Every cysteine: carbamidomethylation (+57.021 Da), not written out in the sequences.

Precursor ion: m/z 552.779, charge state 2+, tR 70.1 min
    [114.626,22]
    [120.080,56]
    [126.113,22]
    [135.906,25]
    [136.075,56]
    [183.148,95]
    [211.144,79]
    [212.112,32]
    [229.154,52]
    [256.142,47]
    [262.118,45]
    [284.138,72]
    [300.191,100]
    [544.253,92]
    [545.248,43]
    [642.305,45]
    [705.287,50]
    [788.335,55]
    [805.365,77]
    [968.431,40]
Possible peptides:
1. FNPWPYPIA - 0.99
Molecular formula: C57H73N11O12; Theoretical neutral mass: 1103.5440 Da; Matched intensity: 78%; Backbone bonds with an ion: 4 of 8; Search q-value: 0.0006; Taxon: Mycolicibacterium smegmatis
Labelled peaks:
    [114.626,22] ?
    [120.080,56] imm(F)
    [126.113,22] ?
    [135.906,25] ?
    [136.075,56] imm(Y)
    [183.148,95] int(PI-CO)
    [211.144,79] int(PI)
    [212.112,32] ?
    [229.154,52] ?
    [256.142,47] int(PW-CO)
    [262.118,45] b2+
    [284.138,72] int(PW)
    [300.191,100] y3+
    [544.253,92] int(PWPY)
    [545.248,43] b4+
    [642.305,45] b5+
    [705.287,50] ?
    [788.335,55] b6-NH3+
    [805.365,77] b6+
    [968.431,40] ?

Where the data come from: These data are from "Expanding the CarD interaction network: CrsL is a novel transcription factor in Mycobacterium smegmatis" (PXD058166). Source organism: Mycolicibacterium smegmatis. Experimental condition: material: cells; genotype: ApeB-FLAG; treatment: anhydrotetracycline induction; dose: 10 ng/mL anhydrotetracycline; time: stationary phase (24 h); medium: Middlebrook 7H9 with 0.2% glycerol and 0.05% Tween 80; extract: anti-FLAG immunoprecipitation eluate. Digested with trypsin. Setup: Orbitrap Fusion Lumos, HCD.